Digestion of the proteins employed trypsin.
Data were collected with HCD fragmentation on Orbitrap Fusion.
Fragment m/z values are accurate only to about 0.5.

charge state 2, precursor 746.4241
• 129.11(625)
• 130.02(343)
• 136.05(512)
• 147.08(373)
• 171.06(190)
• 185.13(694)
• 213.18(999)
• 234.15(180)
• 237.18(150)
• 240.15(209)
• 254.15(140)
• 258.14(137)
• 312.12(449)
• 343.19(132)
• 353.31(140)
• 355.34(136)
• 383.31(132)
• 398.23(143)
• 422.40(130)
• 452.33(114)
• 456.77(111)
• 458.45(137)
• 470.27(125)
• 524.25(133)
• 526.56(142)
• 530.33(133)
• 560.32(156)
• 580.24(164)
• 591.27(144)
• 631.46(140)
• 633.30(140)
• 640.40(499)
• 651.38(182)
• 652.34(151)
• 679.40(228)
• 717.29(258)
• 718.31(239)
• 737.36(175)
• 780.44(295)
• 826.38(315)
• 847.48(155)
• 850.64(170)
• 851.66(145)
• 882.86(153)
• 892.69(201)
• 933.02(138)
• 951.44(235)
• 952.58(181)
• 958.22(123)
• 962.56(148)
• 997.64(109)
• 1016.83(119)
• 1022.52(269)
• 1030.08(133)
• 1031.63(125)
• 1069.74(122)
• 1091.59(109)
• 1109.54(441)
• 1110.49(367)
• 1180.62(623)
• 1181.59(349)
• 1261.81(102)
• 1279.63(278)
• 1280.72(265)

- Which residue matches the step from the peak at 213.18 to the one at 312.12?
  The residue matching the gap of 98.94 is valine (V), residue mass 99.07.

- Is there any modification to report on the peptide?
  No, there is none to report.

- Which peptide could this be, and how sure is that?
  LVVASATLDAEKFK [0.99]

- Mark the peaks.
  129.11 -> y1-H2O | 147.08 -> y1 | 185.13 -> a2 | 213.18 -> b2 | 312.12 -> b3 | 383.31 -> b4 | 452.33 -> b5-H2O | 470.27 -> b5 | 640.40 -> y12++ | 737.36 -> y6 | 951.44 -> y8 | 952.58 -> y8 iso1 | 1022.52 -> y9 | 1091.59 -> y10-H2O | 1109.54 -> y10 | 1110.49 -> y10 iso1 | 1180.62 -> y11 | 1181.59 -> y11 iso1 | 1279.63 -> y12 | 1280.72 -> y12 iso1

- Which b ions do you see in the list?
  b2, b3, b4 and b5.

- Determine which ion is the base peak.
  m/z 213.18 represents b2, namely the first 2 residues (LV), charge 1+.

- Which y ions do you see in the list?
  y1, y6, y8, y9, y10, y11 and y12.